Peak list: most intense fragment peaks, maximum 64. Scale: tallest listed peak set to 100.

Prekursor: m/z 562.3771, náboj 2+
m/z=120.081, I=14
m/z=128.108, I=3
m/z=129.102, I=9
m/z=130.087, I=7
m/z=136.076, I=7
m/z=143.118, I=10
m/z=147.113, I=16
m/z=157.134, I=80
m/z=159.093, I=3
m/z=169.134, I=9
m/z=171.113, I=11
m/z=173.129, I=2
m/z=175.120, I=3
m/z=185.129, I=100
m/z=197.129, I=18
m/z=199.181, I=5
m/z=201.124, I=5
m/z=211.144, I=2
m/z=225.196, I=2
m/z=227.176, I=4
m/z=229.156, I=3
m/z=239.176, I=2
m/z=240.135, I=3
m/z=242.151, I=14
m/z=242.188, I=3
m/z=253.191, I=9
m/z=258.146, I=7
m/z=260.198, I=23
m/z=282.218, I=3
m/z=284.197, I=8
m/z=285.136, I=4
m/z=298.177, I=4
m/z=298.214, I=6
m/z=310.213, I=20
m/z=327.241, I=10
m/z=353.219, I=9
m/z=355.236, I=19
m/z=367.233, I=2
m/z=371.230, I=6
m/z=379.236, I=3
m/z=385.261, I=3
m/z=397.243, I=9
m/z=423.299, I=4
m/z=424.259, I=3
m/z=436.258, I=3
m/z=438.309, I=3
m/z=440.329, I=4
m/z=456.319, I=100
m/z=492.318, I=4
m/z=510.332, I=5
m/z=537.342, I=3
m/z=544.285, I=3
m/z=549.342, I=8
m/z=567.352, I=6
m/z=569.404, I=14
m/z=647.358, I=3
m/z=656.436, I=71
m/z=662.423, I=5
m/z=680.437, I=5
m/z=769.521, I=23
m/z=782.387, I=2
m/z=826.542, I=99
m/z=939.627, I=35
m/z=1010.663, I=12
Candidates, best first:
* LALGISLPVIK, probability 0.99
Modified residues: none
Monoisotopic mass: 1122.7376 Da
Explained intensity: 86%
Bond coverage: 9 of 10
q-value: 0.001
Observed mass: 1122.740 Da
Fragment annotation: 129.102 = y_1-H2O; 130.087 = y_1-NH3; 143.118 = internal LG-CO; 147.113 = y_1; 157.134 = a_2; 169.134 = internal PV-CO; 171.113 = internal LG; 173.129 = internal IS-CO; 185.129 = b_2; 197.129 = internal PV; 201.124 = internal IS; 211.144 = internal LP; 240.135 = internal GIS-H2O; 242.151 = internal ALG; 242.188 = y_2-H2O; 258.146 = internal GIS; 260.198 = y_2; 284.197 = internal LGI; 298.177 = internal SLP; 298.214 = b_3; 310.213 = internal LPV; 327.241 = a_4; 355.236 = b_4; 371.230 = internal LGIS; 385.261 = y_7 2+; 397.243 = internal SLPV; 423.299 = internal LPVI; 438.309 = y_4-H2O; 456.319 = y_4; 537.342 = b_6-H2O; 569.404 = y_5; 656.436 = y_6; 769.521 = y_7; 826.542 = y_8; 939.627 = y_9; 1010.663 = y_10

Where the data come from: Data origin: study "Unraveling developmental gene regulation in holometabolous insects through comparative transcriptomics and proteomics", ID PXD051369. This sample is of Bombyx mori origin. Recorded for this sample: material: whole animal; time: pupa, day 3 post-pupation; stage: pupa. Digestion of the proteins employed trypsin. Instrument: Orbitrap Exploris 480 (fragmentation by HCD).